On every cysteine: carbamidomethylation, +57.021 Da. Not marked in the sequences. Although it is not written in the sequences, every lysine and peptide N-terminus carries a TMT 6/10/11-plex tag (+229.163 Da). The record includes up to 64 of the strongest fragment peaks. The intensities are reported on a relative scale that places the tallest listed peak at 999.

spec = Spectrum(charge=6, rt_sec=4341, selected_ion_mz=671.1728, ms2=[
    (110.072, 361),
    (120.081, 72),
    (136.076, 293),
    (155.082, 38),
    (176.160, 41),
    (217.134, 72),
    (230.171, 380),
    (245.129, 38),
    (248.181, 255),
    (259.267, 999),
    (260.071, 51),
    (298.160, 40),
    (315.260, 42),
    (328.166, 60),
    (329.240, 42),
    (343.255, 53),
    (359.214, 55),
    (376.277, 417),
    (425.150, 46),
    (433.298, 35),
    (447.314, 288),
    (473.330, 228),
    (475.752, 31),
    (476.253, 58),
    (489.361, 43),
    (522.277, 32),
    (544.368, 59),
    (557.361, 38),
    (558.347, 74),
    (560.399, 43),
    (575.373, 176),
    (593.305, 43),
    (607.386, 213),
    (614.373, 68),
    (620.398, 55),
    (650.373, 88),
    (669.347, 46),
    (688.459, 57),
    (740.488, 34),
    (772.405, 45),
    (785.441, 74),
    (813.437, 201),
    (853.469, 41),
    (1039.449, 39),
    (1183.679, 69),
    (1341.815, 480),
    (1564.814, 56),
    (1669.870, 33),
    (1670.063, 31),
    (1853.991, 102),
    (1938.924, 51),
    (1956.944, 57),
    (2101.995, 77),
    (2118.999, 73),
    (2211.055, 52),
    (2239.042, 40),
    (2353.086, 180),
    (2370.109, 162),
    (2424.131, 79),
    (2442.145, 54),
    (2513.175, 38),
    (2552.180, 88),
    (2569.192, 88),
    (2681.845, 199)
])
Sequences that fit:
#1 EAGLGDHYVNHDSALFYHNAAGVPFTASYIQAK	high
Formula: C178[13C]8H271N45[15N]2O53 | Calculated mass: 4021.0164 Da | Precursor error: -5.8 ppm | Intensity explained: 42% | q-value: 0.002 | From protein: Protein CotJC (cotJC, Q45538) | Location: 89-121 | Precursor neutral mass: 4020.993 Da | Stretches of unproven order: A2-D6, H7-Y17, H18-N19, A20-G22, V23-Y29
Ions assigned:
Imm-H 110.072
Imm-F 120.081
Imm-Y 136.076
cleaved tag 230.171
b_1 359.214
y_1 376.277
y_2 447.314
int. YIQA 476.253
y_3-H2O 557.361
y_3-NH3 558.347
y_3 575.373
y_4 688.459
b_6 772.405
b_16-NH3 1938.924
b_17-NH3 2101.995
b_17 2118.999
b_18-NH3 2239.042
b_19-NH3 2353.086
b_19 2370.109
b_20-NH3 2424.131
b_22-NH3 2552.180
b_22 2569.192

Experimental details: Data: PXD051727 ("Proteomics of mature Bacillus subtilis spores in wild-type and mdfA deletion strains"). Sample from Bacillus subtilis PY79. Sample conditions: strain: PY79; material: mature spores; extract: high pH reversed-phase peptide fraction; fraction: 5. Protein digestion was performed with trypsin. Instrument = Orbitrap Fusion.